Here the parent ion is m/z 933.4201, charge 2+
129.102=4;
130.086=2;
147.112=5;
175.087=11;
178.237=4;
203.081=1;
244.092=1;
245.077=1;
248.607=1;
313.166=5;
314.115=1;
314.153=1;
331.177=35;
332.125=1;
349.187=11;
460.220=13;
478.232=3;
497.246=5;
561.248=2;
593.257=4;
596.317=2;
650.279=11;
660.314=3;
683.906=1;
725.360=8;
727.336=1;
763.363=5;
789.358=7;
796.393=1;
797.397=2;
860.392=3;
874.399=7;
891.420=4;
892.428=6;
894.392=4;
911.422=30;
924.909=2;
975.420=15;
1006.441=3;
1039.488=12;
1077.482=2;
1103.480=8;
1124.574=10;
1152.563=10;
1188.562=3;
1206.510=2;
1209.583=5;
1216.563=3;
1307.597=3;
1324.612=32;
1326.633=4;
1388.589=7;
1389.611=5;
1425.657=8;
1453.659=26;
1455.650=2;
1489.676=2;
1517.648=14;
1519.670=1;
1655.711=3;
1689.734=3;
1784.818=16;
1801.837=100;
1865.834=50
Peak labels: 1865.834 -> parent, 331.177 -> y2-H2O, 1324.612 -> b13-CH4SO, 911.422 -> b9-CH4SO, 1453.659 -> b14-CH4SO, 975.420 -> b9, 1517.648 -> b14, 460.220 -> y3-H2O, 349.187 -> y2, 650.279 -> y5, 1152.563 -> b11-CH4SO, 725.360 -> b7-CH4SO, 1103.480 -> b10, 789.358 -> b7, 874.399 -> y7-NH3, 763.363 -> y6, 147.112 -> y1, 1209.583 -> b12-CH4SO, 497.246 -> b5-CH4SO, 891.420 -> y7, 593.257 -> y4, 129.102 -> y1-H2O, 478.232 -> y3, 860.392 -> b8, 660.314 -> b6, 1216.563 -> b11, 1188.562 -> a11, 1006.441 -> y8, 130.086 -> y1-NH3, 1077.482 -> y9, 596.317 -> b6-CH4SO, 924.909 -> parent-NH3^2, 561.248 -> b5, 796.393 -> b8-CH4SO
Suggested sequence: RM[+15.9949]GAEVEADQLGDEW[+15.9949]K (confidence 90%)
Mods: oxidation on M2 and oxidation on W15
Molecular formula: C77H120N22O30S
Error: -0.3 ppm
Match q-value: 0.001
Precursor neutral mass: 1864.826 Da
Stretches of unproven order: R1-E5

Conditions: The study's record names Spodoptera frugiperda and Trichoplusia ni. The sample: strain: High Five; material: cells; extract: tryptic peptides, high pH reversed-phase prefractionated; method: MaxQuant Andromeda peak list, HCD FTMS. Enzyme: trypsin. The software merged each recognised isotope cluster into one peak at charge 1.